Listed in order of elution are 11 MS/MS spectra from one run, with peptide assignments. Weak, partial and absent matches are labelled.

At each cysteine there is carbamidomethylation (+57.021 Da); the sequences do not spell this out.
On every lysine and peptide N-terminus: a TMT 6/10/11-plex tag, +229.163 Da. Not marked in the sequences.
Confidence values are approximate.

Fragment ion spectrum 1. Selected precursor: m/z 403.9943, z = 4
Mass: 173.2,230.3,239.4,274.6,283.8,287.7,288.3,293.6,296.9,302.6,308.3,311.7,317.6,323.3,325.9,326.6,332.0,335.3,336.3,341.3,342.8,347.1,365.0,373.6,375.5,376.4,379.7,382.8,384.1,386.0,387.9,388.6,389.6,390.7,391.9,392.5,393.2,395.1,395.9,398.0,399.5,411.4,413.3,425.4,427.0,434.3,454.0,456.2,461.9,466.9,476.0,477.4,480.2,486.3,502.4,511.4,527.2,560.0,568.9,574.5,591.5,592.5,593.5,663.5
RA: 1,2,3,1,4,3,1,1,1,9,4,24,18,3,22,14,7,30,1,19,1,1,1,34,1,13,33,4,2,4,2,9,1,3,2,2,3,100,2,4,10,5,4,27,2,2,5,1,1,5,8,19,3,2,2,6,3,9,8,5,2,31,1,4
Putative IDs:
1. IRGGVHTADTK, probability 0.55
Labelled peaks: y1 = 376.4; b9(3+) = 379.7; y5(2+) = 382.8; b6(2+) = 425.4; b7(2+) = 476.0; y2 = 477.4; b8(2+) = 511.4; b9-H2O(2+) = 560.0; b9(2+) = 568.9; y3 = 592.5; y3 iso1 = 593.5; y4 = 663.5

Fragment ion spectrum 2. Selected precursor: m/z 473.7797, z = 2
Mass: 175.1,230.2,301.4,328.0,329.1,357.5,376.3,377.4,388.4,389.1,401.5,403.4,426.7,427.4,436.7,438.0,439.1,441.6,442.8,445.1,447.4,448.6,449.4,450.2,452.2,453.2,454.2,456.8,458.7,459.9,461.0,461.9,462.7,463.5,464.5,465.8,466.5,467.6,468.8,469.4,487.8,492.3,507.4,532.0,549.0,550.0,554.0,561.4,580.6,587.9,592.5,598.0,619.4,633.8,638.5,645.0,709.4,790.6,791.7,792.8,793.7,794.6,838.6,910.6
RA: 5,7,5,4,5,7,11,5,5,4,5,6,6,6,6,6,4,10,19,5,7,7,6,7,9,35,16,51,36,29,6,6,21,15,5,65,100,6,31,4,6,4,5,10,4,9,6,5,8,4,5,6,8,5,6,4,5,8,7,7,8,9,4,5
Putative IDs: none found

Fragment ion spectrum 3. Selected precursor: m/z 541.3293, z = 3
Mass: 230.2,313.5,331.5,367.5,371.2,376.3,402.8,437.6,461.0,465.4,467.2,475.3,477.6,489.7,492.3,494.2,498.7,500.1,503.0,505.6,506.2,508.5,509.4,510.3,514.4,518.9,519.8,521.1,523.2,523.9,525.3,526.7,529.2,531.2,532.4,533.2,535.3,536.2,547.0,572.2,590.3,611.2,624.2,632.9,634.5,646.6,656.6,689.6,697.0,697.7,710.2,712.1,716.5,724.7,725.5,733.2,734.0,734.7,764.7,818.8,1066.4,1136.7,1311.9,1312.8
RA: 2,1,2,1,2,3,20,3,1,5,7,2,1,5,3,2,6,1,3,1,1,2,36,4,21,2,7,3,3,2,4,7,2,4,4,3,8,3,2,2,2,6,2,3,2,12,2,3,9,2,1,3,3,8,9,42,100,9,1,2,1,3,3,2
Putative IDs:
1. TAESAEAKK, probability 0.95
Labelled peaks: y1 = 376.3; y3(2+) = 402.8; y5(2+) = 503.0; b3-NH3 = 514.4; b3 = 531.2; precursor-H2O(3+) = 535.3; y7(2+) = 611.2; y8(2+) = 646.6; b5 = 689.6; y2-NH3 = 716.5; y2 = 734.0

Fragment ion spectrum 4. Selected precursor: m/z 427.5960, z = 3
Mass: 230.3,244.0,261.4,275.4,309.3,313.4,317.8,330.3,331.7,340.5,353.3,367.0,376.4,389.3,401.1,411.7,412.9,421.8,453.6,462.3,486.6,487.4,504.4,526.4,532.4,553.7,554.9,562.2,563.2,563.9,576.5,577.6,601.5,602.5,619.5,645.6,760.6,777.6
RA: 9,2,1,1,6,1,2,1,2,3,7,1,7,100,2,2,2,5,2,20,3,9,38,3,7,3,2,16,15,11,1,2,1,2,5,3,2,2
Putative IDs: not identified

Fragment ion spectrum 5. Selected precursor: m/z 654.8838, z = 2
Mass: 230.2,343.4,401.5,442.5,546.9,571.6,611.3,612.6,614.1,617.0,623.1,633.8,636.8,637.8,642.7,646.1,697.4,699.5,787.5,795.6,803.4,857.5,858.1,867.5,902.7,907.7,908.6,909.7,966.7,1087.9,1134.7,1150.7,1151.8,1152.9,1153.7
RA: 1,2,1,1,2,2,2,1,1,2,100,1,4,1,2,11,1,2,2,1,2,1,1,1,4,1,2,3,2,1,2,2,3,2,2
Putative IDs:
1. LVESQM[Oxidation]K, probability 0.35
Labelled peaks: b1 = 343.4; precursor-H2O(2+) = 646.1

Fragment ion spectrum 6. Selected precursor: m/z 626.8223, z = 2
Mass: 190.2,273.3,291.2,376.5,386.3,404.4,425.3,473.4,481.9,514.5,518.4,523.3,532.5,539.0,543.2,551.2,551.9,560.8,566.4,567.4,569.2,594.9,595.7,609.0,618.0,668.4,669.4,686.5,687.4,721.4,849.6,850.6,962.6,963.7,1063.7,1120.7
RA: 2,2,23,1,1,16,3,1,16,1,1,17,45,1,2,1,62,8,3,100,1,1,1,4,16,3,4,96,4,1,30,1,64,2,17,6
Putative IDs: unassigned

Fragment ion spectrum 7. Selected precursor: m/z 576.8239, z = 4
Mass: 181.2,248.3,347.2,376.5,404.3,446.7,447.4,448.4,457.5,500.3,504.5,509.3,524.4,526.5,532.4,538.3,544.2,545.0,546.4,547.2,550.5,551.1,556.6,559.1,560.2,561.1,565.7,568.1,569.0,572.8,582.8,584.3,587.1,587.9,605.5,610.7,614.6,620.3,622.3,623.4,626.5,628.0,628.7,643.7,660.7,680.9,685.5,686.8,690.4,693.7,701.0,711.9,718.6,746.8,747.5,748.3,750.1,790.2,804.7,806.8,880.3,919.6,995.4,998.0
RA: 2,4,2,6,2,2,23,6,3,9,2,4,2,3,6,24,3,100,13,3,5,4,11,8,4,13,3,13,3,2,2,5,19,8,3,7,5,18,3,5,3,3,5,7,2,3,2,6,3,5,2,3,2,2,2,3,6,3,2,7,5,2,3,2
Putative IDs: no confident match

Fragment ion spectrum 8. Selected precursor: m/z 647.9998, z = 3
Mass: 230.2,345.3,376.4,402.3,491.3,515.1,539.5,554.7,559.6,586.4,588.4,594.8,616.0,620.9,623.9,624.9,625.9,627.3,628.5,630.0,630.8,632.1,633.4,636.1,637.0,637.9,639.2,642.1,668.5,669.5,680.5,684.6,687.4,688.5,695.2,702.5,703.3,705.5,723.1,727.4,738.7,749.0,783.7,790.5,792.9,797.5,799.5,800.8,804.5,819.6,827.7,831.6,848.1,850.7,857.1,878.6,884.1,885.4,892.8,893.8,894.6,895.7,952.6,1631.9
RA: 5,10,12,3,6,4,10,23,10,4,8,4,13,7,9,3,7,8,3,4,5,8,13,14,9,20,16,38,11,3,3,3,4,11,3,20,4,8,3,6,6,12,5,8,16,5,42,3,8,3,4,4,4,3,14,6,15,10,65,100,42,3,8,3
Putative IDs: no confident match

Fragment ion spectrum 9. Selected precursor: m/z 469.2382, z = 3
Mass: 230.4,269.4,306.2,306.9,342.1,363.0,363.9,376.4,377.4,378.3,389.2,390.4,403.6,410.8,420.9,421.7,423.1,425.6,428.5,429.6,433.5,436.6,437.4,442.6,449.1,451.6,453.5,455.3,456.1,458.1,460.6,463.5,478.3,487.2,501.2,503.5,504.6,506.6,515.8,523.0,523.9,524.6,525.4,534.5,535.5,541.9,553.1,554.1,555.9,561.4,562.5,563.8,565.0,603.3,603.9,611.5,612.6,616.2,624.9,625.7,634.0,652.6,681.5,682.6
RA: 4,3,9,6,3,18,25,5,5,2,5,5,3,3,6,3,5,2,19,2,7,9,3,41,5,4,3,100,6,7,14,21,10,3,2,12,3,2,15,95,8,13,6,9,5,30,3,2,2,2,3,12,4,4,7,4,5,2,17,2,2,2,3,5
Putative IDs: not identified

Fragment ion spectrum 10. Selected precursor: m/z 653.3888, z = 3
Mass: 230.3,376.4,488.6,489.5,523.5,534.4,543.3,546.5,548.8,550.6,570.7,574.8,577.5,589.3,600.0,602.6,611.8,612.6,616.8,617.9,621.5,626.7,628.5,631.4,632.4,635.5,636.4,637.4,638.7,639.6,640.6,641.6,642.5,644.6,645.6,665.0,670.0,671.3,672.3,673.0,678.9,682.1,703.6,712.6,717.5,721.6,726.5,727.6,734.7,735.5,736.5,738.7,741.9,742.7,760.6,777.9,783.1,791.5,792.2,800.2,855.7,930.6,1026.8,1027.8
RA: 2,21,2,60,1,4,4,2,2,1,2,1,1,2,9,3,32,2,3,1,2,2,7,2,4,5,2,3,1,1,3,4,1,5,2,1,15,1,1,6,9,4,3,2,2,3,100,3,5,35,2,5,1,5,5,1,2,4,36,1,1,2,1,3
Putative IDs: none found

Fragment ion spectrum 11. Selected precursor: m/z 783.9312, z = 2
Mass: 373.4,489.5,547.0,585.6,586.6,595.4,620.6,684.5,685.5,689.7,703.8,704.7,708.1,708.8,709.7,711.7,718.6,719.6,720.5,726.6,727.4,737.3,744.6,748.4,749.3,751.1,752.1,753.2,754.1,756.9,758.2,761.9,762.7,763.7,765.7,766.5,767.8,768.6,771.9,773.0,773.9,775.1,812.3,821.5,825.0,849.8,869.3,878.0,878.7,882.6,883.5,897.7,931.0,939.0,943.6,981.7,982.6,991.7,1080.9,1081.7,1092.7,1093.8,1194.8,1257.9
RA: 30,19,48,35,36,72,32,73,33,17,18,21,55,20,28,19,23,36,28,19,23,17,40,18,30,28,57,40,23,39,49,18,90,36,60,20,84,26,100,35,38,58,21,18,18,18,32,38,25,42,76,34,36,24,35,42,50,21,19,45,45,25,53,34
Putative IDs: no peptide assigned

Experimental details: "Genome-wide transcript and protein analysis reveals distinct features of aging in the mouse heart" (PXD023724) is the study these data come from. The sample comes from Mus musculus. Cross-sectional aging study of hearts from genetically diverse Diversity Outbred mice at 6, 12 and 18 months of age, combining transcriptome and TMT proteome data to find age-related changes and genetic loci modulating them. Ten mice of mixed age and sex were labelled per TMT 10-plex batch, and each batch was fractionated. Conditions of this sample: strain: Diversity Outbred; material: heart; mixed in run: 10 mice of ages 6, 12 and 18 months, both sexes. The protease used was trypsin. The measurements used Orbitrap Fusion as the mass spectrometer and CID for fragmentation. Low-resolution MS/MS; allow 0.5 m/z on fragment masses.